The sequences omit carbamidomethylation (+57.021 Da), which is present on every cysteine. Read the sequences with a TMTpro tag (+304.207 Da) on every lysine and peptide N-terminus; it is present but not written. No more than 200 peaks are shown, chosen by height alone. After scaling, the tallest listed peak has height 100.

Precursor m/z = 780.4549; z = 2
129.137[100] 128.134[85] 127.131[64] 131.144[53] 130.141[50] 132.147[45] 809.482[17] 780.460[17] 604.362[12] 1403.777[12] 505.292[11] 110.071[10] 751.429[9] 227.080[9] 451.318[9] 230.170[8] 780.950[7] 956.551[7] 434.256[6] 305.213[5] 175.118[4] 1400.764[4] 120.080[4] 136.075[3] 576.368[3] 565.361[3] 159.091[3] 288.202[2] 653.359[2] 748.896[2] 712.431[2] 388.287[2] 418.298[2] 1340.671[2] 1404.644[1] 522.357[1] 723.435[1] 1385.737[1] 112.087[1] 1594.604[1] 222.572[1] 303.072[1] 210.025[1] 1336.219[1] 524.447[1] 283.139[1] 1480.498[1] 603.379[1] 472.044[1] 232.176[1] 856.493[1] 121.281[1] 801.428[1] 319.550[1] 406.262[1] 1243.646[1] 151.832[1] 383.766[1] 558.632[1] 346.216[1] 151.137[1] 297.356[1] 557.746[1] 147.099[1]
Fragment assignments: 120.080 imm F, 127.131 reporter, 128.134 reporter, 129.137 reporter, 130.141 reporter, 131.144 reporter, 132.147 reporter, 305.213 cleaved tag, 406.262 a(1), 434.256 b(1), 451.318 y(1), 505.292 b(2), 565.361 y(2), 576.368 a(3), 604.362 b(3), 712.431 y(3), 723.435 a(4), 751.429 b(4), 780.460 parent^2, 809.482 y(4), 956.551 y(5)
Peptide: EAVFPFNK
Probability: 99%
Monoisotopic mass: 1558.9005 Da
Backbone bonds with an ion: 7 of 7
Precursor neutral mass: 1558.895 Da

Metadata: The peptides come from proteins digested with trypsin. Acquisition instrument: Orbitrap Exploris 480. These are deconvoluted peaks, so an ion of higher charge, the precursor included, can appear at its 1+ m/z.